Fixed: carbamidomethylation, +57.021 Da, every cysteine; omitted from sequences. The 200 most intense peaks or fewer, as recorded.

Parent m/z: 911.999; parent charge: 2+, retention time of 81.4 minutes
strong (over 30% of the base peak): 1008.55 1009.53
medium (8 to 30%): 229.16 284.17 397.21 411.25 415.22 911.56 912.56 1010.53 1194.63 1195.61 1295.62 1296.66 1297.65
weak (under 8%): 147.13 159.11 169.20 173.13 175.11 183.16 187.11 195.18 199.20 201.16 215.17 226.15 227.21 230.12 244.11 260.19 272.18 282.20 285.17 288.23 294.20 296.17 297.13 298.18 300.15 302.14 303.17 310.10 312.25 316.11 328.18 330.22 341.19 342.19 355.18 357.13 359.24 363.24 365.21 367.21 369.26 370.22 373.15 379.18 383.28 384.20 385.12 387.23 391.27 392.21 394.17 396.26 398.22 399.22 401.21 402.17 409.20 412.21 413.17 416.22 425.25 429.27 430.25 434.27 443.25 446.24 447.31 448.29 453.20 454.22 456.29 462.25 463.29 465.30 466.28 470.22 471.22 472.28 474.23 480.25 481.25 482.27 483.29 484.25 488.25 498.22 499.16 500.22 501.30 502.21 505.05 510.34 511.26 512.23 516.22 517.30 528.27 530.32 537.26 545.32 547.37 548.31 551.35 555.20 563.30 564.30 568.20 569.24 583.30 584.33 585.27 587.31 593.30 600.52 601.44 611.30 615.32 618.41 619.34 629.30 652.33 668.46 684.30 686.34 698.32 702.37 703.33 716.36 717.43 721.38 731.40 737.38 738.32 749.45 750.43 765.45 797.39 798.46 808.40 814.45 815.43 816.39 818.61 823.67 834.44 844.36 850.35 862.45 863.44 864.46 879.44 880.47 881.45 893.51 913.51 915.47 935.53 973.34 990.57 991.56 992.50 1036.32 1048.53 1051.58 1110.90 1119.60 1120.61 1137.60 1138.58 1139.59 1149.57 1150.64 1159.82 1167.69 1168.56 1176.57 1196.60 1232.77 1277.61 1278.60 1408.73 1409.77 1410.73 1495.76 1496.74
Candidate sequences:
  LDVSITGEPPPVATWLK (almost certain, 99%)
Chemical formula: C85H135N19O25; Theoretical neutral mass: 1821.9877 Da; Matched intensity: 31%; Species: Homo sapiens; Precursor neutral mass: 1821.983 Da
Labelled peaks: 159.11 (imm(W)) | 201.16 (a2) | 229.16 (b2) | 260.19 (y2) | 300.15 (a3) | 328.18 (b3) | 387.23 (a4) | 397.21 (b4-18) | 415.22 (b4) | 416.22 (b4 13C) | 429.27 (y3-17) | 446.24 (y3) | 510.34 (b5-18) | 528.27 (b5) | 547.37 (y4) | 611.30 (b6-18) | 618.41 (y5) | 619.34 (y5 13C) | 629.30 (b6) | 814.45 (y7) | 815.43 (b8) | 816.39 (b8 13C) | 990.57 (y9-18) | 1008.55 (y9) | 1119.60 (y10-18) | 1137.60 (y10) | 1138.58 (y10 13C) | 1194.63 (y11) | 1295.62 (y12) | 1408.73 (y13) | 1495.76 (y14)

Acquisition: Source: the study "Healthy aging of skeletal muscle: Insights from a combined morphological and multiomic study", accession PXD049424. The sample material stems from Homo sapiens. The sample: material: skeletal muscle biopsy; clinical group: healthy (no neuromuscular disorder); extract: whole tissue protein lysate, tryptic digest. The proteins underwent trypsin digestion. Fragment spectra were generated by HCD and measured on Orbitrap Fusion Lumos. Fragment masses are of low resolution, good to about 0.5 m/z.